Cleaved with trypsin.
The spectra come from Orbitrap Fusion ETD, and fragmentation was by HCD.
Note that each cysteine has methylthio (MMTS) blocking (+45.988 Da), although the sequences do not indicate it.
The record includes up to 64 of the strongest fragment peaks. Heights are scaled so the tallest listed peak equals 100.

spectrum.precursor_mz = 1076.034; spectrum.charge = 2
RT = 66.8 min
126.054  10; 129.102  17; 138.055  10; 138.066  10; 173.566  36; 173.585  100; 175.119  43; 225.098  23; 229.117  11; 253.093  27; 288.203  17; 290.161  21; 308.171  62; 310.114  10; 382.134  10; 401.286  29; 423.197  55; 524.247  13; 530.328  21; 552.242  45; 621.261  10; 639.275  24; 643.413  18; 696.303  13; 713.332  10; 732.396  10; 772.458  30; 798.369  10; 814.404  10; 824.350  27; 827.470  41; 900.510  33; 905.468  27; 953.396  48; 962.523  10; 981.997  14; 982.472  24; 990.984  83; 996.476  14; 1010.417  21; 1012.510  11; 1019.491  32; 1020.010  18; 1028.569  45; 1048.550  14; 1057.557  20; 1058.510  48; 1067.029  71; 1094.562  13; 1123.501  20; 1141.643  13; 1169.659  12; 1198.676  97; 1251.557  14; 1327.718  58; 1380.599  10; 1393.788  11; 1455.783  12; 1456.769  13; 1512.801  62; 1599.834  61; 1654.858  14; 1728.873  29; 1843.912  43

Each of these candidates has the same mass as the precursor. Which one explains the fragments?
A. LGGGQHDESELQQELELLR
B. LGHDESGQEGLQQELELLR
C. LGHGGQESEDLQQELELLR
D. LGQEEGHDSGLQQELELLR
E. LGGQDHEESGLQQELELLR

Answer: B

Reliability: almost certain, 99%
Marked peaks: 175.119 (y1), 225.098 (int HD-CO), 253.093 (int HD), 288.203 (y2), 290.161 (b3-H2O), 308.171 (b3), 310.114 (int GHD), 382.134 (int HDE), 401.286 (y3), 423.197 (b4), 524.247 (a5), 530.328 (y4), 552.242 (b5), 621.261 (b6-H2O), 639.275 (b6), 643.413 (y5), 696.303 (b7), 772.458 (y6), 824.350 (b8), 900.510 (y7), 953.396 (b9), 982.472 (y17-NH3++), 990.984 (y17++), 1010.417 (b10), 1019.491 (y18++), 1028.569 (y8), 1067.029 (parent-H2O++), 1123.501 (b11), 1141.643 (y9), 1198.676 (y10), 1251.557 (b12), 1327.718 (y11), 1455.783 (y12), 1512.801 (y13), 1599.834 (y14), 1728.873 (y15), 1843.912 (y16)